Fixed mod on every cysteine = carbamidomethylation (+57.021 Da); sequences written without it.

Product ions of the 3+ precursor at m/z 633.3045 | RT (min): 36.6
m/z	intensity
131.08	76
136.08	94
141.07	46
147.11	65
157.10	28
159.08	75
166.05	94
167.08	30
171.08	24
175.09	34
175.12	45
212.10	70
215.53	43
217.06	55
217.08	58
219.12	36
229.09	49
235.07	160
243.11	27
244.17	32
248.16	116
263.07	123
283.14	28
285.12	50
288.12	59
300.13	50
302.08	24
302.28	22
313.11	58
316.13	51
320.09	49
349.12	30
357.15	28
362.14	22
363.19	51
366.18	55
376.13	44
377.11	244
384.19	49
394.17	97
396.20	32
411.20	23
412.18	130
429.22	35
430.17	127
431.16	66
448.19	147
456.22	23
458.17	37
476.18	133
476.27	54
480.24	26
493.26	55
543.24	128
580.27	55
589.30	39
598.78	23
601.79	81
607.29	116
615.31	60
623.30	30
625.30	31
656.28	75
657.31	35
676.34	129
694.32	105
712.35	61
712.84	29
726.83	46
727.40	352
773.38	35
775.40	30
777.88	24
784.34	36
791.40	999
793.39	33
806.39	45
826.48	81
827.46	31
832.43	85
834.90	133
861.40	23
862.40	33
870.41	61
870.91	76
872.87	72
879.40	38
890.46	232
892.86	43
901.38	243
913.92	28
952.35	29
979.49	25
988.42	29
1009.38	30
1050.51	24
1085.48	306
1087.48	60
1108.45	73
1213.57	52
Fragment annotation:
ion	m/z
y1 +R	175.12
y5	493.26
y6 +M[Dioxidation]	656.28
y7 +Q	784.34
y9 +GF	988.42
y10 +P	1085.48
y10 2+	543.24
y11 +K	1213.57
y11 2+	607.29
y14 2+ +NQV	777.88
y15 2+ +G	806.39
y16 2+ +G	834.90
y17 2+ +A	870.41
y18 2+ +S	913.92
b2 +AS	159.08
b18 2+	862.40
y11-NH3 2+	598.78
y13-NH3 2+	712.35
b2-H2O	141.07
b3-H2O	212.10
b14-H2O 2+	694.32
a2	131.08
int(GGN)	229.09
int(GNQ)	300.13
int(QM[Dioxidation]G)	349.12
int(GGNQ)	357.15
y17 2+ M+1	870.91
Peptide matches: {"ASAGGNQVKPGFQM[Dioxidation]GGGFR": 0.90}
Elemental formula: C80H124N26O26S
Theoretical neutral mass: 1896.8901 Da
Cleavages seen: 12 of 18
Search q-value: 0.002
Protein's organism: Ectocarpus siliculosus
Order not fixed by the main ion series: N6-V8, G11-F12, G15-F18

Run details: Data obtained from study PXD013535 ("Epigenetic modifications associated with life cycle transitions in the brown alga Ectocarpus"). Derived from Ectocarpus siliculosus. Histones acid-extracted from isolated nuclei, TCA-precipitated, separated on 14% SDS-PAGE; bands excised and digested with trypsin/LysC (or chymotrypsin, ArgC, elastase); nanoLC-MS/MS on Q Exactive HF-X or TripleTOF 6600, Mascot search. Sample conditions: strain: Ec32; material: histones from isolated nuclei; extract: acid-extracted histones, SDS-PAGE gel band, protease digest. The protease used was trypsin. Mass spectrometer: Q Exactive HF-X. Fragmentation method: HCD.